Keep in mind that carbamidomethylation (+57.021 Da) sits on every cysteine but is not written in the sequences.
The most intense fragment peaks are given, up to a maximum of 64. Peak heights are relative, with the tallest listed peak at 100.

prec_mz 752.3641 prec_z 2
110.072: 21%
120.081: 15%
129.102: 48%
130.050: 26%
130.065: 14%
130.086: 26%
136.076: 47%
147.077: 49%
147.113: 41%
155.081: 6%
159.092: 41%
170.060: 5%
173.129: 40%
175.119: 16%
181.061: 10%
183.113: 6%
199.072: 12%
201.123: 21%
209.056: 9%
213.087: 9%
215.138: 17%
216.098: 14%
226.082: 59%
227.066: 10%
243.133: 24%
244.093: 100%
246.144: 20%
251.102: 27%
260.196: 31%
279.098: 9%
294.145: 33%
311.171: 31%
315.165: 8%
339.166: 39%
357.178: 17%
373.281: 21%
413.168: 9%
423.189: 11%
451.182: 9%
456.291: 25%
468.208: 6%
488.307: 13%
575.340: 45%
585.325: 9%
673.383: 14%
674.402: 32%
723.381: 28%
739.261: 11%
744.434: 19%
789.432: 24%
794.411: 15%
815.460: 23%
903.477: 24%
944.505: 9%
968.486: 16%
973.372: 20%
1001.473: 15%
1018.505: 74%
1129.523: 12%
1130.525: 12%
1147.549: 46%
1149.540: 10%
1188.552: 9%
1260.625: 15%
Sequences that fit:
1. ENLEDNDVSDILK [very high]
Mods: none
Molecular formula: C62H102N16O27
Theoretical neutral mass: 1502.7100 Da
Intensity explained: 51%
Cleavages seen: 11 of 12
Source protein: RWD domain-containing protein 1 (RWDD1, Q9H446)
Protein positions: 73-85
Protein's organism: Homo sapiens
Precursor neutral mass: 1502.714 Da
Interpreted peaks:
y1	147.11
y2	260.20
y3	373.28
y4	488.31
y5	575.34
y6	674.40
y7	789.43
y8	903.48
y9	1018.51
y10	1147.55
y11	1260.63
b2	244.09
b3	357.18
y1-H2O	129.10
y1-NH3	130.09
y9-NH3	1001.47
y10-NH3	1130.53
b2-H2O	226.08
b2-NH3	227.07
b3-H2O	339.17
b4-H2O	468.21
a2	216.10
LE-CO internal	215.14
LE internal	243.13
Another precursor seems to contribute: VDKIEELDQENEAALENGIK [z=3] - b5 585.33, y6 673.38, y8 815.46, y9 944.51

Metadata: Taxonomy: Homo sapiens. The fragments were produced by HCD.